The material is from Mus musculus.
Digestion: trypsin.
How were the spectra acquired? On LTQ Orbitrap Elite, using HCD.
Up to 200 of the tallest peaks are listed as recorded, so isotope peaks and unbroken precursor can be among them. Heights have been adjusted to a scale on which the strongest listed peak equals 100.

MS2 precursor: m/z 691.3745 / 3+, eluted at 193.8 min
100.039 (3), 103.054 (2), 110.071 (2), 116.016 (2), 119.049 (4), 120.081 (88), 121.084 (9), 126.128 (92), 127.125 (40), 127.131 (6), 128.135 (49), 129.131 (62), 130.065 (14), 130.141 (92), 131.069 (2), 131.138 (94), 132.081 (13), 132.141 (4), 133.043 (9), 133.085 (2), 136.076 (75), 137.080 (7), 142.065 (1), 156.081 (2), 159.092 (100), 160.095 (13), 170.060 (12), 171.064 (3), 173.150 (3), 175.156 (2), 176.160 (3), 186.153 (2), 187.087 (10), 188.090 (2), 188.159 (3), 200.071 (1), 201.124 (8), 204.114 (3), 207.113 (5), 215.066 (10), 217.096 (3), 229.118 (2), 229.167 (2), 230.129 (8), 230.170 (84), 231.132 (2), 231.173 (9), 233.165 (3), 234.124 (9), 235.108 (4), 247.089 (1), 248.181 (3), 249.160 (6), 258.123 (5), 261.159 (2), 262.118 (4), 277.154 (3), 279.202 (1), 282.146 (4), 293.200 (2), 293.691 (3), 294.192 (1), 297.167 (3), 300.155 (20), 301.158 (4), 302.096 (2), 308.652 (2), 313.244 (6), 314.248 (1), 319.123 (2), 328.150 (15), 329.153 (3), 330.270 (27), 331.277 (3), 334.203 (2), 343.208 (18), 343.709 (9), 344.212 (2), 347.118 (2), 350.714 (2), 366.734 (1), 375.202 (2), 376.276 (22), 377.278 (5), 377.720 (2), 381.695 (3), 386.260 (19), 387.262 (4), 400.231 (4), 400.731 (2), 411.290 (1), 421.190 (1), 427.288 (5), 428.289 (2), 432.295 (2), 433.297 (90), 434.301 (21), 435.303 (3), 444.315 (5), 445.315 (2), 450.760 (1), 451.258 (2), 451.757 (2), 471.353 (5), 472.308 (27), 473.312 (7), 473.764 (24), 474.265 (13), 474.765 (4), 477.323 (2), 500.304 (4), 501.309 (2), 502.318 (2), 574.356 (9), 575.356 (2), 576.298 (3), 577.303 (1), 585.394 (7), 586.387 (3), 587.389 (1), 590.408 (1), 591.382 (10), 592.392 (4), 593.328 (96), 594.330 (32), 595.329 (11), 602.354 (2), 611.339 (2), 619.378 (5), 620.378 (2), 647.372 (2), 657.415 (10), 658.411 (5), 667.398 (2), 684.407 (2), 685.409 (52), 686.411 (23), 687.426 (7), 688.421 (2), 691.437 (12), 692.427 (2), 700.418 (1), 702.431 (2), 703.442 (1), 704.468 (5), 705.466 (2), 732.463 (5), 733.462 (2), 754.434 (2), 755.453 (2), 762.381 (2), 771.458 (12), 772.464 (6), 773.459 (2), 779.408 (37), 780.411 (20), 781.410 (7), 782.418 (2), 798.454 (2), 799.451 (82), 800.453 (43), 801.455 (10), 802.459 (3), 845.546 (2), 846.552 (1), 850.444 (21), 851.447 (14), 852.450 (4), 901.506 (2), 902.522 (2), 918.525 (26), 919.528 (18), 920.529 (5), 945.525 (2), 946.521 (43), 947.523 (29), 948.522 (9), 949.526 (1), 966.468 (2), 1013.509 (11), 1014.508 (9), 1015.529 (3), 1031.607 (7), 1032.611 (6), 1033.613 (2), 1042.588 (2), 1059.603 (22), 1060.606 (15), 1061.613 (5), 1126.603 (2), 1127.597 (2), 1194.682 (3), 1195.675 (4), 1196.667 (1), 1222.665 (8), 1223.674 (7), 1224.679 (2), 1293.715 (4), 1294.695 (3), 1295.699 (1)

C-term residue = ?
K (lysine).

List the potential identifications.
(+42.01)-GDIK(+229.16)NFLYAWC(+57.02)GK(+229.16), 99%

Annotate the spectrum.
100.039 [b1]; 120.081 [immonium F]; 121.084 [immonium F M+1]; 126.128 [reporter]; 127.125 [reporter]; 127.131 [reporter]; 128.135 [reporter]; 129.131 [reporter]; 130.141 [reporter]; 131.138 [reporter]; 132.141 [reporter M+1]; 133.043 [immonium C(cam)]; 136.076 [immonium Y]; 137.080 [immonium Y M+1]; 159.092 [immonium W]; 160.095 [immonium W M+1]; 201.124 [DI-CO internal]; 207.113 [YA-CO internal]; 215.066 [b2]; 229.118 [DI internal]; 230.129 [AW-CO internal]; 230.170 [intact tag]; 231.132 [AW-CO internal M+1]; 231.173 [intact tag M+1]; 233.165 [FL-CO internal]; 234.124 [NF-CO internal]; 235.108 [YA internal]; 249.160 [LY-CO internal]; 258.123 [AW internal]; 261.159 [FL internal]; 262.118 [NF internal]; 277.154 [LY internal]; 297.167 [y3^2+]; 300.155 [a3]; 301.158 [a3 M+1]; 319.123 [WC(+57.02)-CO internal]; 328.150 [b3]; 329.153 [b3 M+1]; 334.203 [b4-H2O^2+]; 343.208 [b4^2+]; 343.709 [b4^2+ M+1]; 344.212 [b4^2+ M+2]; 347.118 [WC(+57.02) internal]; 375.202 [NFL internal]; 376.276 [y1]; 377.278 [y1 M+1]; 381.695 [y4-NH3^2+]; 400.231 [b5^2+]; 400.731 [b5^2+ M+1]; 421.190 [YAW internal]; 433.297 [y2]; 434.301 [y2 M+1]; 435.303 [y2 M+2]; 444.315 [K(+229.16)N-CO internal]; 445.315 [K(+229.16)N-CO internal M+1]; 471.353 [IK(+229.16) internal]; 472.308 [K(+229.16)N internal]; 473.312 [K(+229.16)N internal M+1]; 473.764 [b6^2+]; 474.265 [b6^2+ M+1]; 474.765 [b6^2+ M+2]; 576.298 [y3-NH3]; 577.303 [y3-NH3 M+1]; 585.394 [IK(+229.16)N internal]; 593.328 [y3]; 594.330 [y3 M+1]; 595.329 [y3 M+2]; 619.378 [K(+229.16)NF internal]; 620.378 [K(+229.16)NF internal M+1]; 657.415 [a4]; 667.398 [b4-H2O]; 685.409 [b4]; 686.411 [b4 M+1]; 700.418 [DIK(+229.16)N internal]; 732.463 [IK(+229.16)NF internal]; 733.462 [IK(+229.16)NF internal M+1]; 762.381 [y4-NH3]; 771.458 [a5]; 772.464 [a5 M+1]; 779.408 [y4]; 780.411 [y4 M+1]; 781.410 [y4 M+2]; 782.418 [y4 M+3]; 799.451 [b5]; 800.453 [b5 M+1]; 801.455 [b5 M+2]; 802.459 [b5 M+3]; 850.444 [y5]; 851.447 [y5 M+1]; 852.450 [y5 M+2]; 918.525 [a6]; 919.528 [a6 M+1]; 920.529 [a6 M+2]; 946.521 [b6]; 947.523 [b6 M+1]; 948.522 [b6 M+2]; 949.526 [b6 M+3]; 1013.509 [y6]; 1014.508 [y6 M+1]; 1031.607 [a7]; 1032.611 [a7 M+1]; 1033.613 [a7 M+2]; 1059.603 [b7]; 1060.606 [b7 M+1]; 1061.613 [b7 M+2]; 1222.665 [b8]; 1223.674 [b8 M+1]; 1224.679 [b8 M+2]; 1293.715 [b9]

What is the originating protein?
ATP-dependent RNA helicase A (Dhx9, O70133), residues 2 to 14.

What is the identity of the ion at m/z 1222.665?
The identity of the m/z 1222.665 peak is b8: the first 8 residues (GDIKNFLY), charge 1+.